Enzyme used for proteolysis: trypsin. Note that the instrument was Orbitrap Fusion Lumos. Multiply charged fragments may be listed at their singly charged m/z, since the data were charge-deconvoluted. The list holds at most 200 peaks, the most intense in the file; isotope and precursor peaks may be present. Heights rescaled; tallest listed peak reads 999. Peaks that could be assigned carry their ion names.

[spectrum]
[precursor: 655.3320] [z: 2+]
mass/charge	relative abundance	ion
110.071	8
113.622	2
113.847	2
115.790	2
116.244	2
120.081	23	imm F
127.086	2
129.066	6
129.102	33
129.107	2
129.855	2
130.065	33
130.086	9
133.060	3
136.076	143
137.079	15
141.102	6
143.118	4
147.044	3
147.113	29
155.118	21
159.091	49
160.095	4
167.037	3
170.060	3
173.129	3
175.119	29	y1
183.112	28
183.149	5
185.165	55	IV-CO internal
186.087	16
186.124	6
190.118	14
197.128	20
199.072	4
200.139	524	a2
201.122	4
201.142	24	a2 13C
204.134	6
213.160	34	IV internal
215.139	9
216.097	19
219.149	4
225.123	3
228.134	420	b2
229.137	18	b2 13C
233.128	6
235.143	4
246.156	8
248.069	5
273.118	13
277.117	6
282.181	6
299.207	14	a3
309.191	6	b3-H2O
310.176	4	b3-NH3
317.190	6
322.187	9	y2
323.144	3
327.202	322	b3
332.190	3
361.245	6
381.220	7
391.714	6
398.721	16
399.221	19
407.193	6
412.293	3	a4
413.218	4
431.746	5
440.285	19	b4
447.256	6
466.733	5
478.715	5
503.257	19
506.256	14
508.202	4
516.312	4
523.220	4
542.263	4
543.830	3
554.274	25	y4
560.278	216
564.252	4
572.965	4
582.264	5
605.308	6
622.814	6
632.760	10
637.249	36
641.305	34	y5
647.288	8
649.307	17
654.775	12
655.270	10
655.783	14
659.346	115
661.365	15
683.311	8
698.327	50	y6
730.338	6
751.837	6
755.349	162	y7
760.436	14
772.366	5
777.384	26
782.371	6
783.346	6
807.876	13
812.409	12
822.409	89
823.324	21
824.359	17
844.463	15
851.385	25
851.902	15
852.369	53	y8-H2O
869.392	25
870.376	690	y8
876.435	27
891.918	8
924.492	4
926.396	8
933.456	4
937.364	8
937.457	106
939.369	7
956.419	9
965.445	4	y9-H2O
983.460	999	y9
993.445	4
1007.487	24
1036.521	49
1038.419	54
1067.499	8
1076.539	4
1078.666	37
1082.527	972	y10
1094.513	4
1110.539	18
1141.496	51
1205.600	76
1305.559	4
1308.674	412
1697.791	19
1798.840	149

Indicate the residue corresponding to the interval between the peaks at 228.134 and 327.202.
For a gap of 99.068, the match is valine (V), with residue mass 99.068.

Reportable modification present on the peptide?
Yes, the following: formylation on S5.

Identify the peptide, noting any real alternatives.
1. NIVLS[Formyl]GGSTMFR, probable

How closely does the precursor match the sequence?
With a calculated m/z of 655.3321, the error comes to -0.1 ppm.

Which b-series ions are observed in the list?
b2, b3 and b4.

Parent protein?
Actin-related protein 3 (Actr3, Q99JY9), residues 318 to 329.